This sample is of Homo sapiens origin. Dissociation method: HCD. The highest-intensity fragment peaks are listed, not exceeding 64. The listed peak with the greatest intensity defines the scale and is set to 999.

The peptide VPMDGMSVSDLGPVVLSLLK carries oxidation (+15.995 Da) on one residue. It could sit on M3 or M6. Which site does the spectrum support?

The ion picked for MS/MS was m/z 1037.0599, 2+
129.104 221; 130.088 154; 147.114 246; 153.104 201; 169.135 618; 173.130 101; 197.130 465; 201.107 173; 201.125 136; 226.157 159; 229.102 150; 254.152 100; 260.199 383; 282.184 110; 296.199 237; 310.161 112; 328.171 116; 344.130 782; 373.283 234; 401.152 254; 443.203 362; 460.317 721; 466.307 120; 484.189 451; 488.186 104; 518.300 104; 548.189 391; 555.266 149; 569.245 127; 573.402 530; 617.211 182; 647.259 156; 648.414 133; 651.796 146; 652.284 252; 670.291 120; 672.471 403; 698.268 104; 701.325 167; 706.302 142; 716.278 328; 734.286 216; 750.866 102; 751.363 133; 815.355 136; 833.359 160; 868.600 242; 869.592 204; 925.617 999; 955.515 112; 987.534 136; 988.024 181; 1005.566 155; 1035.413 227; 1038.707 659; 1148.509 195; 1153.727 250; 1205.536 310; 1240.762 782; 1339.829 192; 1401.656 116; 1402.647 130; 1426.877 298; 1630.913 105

There is a fit between b_3+ at 328.171, b_4+ at 443.203 and y_16+ at 1630.913 and M6, and none between b_3+ at 328.171, b_4+ at 443.203 and y_16+ at 1630.913 and M3. Answer: M6 (VPMDGM[Oxidation]SVSDLGPVVLSLLK).

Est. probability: 0.99
Interpreted peaks:
| m/z | ion |
|---|---|
| 147.11 | y_1+ |
| 260.20 | y_2+ |
| 373.28 | y_3+ |
| 460.32 | y_4+ |
| 573.40 | y_5+ |
| 672.47 | y_6+ |
| 868.60 | y_8+ |
| 925.62 | y_9+ |
| 1038.71 | y_10+ |
| 1153.73 | y_11+ |
| 1240.76 | y_12+ |
| 1339.83 | y_13+ |
| 1426.88 | y_14+ |
| 1630.91 | y_16+ |
| 987.53 | y_19++ |
| 197.13 | b_2+ |
| 328.17 | b_3+ |
| 443.20 | b_4+ |
| 647.26 | b_6+ |
| 734.29 | b_7+ |
| 833.36 | b_8+ |
| 1035.41 | b_10+ |
| 1148.51 | b_11+ |
| 1205.54 | b_12+ |
| 1401.66 | b_14+ |
| 129.10 | y_1-H2O+ |
| 130.09 | y_1-NH3+ |
| 310.16 | b_3-H2O+ |
| 670.29 | b_7-CH4SO+ |
| 716.28 | b_7-H2O+ |
| 815.36 | b_8-H2O+ |
| 169.14 | a_2+ |
| 173.13 | int(LS-CO) |
| 201.11 | int(PM-CO) |
| 201.13 | int(LS) |
| 229.10 | int(PM) |
| 254.15 | int(GPV) |
| 296.20 | int(PVV) |
| 344.13 | int(PMD) |
| 401.15 | int(PMDG) |
| 548.19 | int(PMDGM[Oxidation]) |